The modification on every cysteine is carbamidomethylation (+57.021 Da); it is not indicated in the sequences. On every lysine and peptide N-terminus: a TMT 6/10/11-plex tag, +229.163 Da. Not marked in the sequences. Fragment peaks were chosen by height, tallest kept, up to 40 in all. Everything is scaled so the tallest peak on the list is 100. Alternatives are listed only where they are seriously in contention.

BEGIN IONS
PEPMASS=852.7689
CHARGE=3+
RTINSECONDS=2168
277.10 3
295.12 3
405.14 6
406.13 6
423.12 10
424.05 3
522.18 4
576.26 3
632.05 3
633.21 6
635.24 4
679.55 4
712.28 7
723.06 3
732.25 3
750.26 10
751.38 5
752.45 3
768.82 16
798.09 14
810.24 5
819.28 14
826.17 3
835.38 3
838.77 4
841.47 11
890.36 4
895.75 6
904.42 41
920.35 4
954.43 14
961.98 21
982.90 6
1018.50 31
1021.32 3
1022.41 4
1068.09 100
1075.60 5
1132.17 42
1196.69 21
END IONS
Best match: LQVEHPVTECITGLDLVQEM[Oxidation]
Estimated probability: 90%
PTMs: oxidation on M20
Theoretical neutral mass: 2555.2814 Da
Explained intensity: 40%
Species: Homo sapiens
Residues whose order the peaks leave open: L1-E9, C10-I11, G13-L14, E19-M20
Matched peaks: [(904.42, "b_14 2+"), (1018.50, "b_16 2+"), (961.98, "b_15 2+"), (768.82, "b_11 2+"), (819.28, "b_12 2+ or b_5-NH3"), (423.12, "y_3"), (750.26, "y_6"), (405.14, "y_3-H2O"), (751.38, "y_6 isotope"), (920.35, "y_8"), (522.18, "y_4"), (635.24, "y_5"), (632.05, "b_9 2+"), (1021.32, "y_9"), (732.25, "y_6-H2O"), (424.05, "y_3 isotope"), (295.12, "y_2"), (277.10, "y_2-H2O")]

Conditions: Organism(s): Homo sapiens. Sample details: material: cells (streptavidin-enriched proximity-labeled proteins); genotype: doxycycline-inducible AT1R-APEX overexpression; extract: biotin-streptavidin enrichment; method: TMT multiplexed labeling, Orbitrap. The peptides result from digestion with trypsin. The data were collected using CID fragmentation. The fragment scans are low resolution (about ±0.5 m/z).